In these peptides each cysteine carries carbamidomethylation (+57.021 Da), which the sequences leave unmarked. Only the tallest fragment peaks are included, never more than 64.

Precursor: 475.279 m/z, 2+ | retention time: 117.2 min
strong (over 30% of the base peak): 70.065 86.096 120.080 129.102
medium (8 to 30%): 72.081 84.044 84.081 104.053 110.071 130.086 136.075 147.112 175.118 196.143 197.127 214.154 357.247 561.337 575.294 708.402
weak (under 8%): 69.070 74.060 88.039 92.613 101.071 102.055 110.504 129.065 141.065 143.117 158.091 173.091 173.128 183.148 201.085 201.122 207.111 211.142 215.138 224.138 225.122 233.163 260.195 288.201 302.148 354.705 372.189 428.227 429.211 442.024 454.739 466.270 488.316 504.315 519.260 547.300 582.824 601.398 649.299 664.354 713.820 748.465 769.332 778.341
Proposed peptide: QLFGFPIK (99%)
Chemical formula: C48H72N10O10
Theoretical neutral mass: 948.5433 Da
Share of listed intensity explained: 67%
Cleavages seen: 6 of 7
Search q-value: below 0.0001
Source protein: CCR4-NOT transcription complex subunit 1 (CNOT1, A0A671VCP4)
Protein's organism: Sparus aurata
Neutral mass: 948.543 Da
Labelled peaks:
mz,ion
86.096,immonium L/I
120.080,immonium F
70.065,immonium P
129.102,y1-H2O
147.112,y1
84.081,immonium K-NH3
357.247,y3
130.086,y1-NH3
84.044,immonium Q-NH3
214.154,a2
708.402,y6
561.337,y5
575.294,b5-H2O
183.148,PI-CO internal
101.071,a1
466.270,precursor-H2O²⁺
211.142,PI internal
224.138,b2-H2O
302.148,GFP internal
372.189,b3-NH3
354.705,y6²⁺
428.227,b4-H2O
429.211,b4-NH3
260.195,y2
504.315,y4
225.122,b2-NH3

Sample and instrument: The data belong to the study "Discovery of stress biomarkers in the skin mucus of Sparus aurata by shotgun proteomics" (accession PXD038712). The sample material stems from Sparus aurata. Proteolysis: trypsin. Mass spectrometer used: Q Exactive.